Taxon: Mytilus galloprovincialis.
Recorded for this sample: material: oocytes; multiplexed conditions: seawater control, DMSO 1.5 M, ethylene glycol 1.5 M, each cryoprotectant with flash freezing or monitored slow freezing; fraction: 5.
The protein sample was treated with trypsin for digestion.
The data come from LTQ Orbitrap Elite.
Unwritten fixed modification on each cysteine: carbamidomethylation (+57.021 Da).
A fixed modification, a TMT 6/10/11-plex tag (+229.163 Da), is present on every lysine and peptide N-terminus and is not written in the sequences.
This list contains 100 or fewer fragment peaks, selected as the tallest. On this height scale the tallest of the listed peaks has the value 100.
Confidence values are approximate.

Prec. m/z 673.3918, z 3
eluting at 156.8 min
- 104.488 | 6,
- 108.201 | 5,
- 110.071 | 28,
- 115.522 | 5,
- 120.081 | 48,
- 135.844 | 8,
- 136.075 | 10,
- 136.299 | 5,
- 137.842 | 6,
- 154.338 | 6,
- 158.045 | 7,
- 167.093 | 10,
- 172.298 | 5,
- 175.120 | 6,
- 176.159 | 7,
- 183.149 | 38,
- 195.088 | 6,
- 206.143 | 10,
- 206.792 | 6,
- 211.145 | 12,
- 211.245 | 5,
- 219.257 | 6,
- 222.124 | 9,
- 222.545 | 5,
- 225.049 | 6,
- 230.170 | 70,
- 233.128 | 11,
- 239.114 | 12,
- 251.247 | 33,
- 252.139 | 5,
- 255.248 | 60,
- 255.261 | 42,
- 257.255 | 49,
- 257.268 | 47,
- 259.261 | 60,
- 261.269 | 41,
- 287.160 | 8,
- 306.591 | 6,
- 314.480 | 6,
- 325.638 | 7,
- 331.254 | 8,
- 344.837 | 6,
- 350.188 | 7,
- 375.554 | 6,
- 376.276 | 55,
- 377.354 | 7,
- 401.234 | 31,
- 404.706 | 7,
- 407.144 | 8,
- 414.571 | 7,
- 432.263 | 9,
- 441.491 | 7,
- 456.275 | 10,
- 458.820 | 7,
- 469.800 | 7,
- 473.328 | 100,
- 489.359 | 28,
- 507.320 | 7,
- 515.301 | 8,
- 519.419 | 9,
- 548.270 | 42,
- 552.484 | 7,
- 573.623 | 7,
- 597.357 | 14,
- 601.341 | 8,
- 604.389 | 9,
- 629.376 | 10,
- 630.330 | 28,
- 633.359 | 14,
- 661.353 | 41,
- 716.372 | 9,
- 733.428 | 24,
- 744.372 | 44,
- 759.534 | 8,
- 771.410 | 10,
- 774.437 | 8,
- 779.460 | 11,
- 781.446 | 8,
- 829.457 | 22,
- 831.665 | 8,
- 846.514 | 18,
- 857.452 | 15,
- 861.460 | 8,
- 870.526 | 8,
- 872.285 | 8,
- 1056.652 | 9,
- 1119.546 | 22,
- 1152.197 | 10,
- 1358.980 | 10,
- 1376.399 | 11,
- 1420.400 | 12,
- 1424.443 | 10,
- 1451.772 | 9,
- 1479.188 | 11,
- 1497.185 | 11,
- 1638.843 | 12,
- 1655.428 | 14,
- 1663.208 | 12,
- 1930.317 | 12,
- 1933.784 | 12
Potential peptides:
#1 GNM(ox)LLSTPILEDIK: near certain, 99%
Calculated mass: 2017.1535 Da; Share of listed intensity explained: 22%; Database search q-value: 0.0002; Order not shown by the fragments: G1-N2, S6-T7, P8-I9
Assigned peaks:
230.170: tag ion
376.276: y1
401.234: b2
489.359: y2
548.270: b3
597.357: b4-CH4SO
604.389: y3
633.359: a4
661.353: b4
733.428: y4
774.437: b5
846.514: y5
1056.652: y7